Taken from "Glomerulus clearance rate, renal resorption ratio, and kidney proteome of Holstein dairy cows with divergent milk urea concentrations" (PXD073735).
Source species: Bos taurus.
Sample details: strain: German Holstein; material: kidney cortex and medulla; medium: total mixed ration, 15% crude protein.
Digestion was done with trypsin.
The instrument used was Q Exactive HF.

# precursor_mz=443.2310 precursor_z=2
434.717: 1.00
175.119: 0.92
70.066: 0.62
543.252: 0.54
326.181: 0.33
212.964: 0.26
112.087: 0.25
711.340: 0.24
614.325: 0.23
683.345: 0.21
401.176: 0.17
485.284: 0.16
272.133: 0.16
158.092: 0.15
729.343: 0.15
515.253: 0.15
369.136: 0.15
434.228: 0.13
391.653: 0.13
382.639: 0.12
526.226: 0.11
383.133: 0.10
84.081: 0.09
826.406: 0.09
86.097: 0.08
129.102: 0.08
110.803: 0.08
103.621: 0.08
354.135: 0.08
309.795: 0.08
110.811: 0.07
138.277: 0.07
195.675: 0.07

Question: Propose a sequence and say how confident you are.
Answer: RDEAAPAR, 99%

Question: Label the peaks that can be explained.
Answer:
70.066: Imm-P
112.087: Imm-R-NH3
158.092: y(1)-NH3
175.119: y(1)
272.133: b(2)
326.181: y(3)-NH3
401.176: b(3)
434.228: prec-H2O²⁺
434.717: prec-NH3²⁺
485.284: y(5)
515.253: a(5)
526.226: b(5)-NH3
543.252: b(5)
614.325: y(6)
683.345: a(7)
711.340: b(7)
729.343: y(7)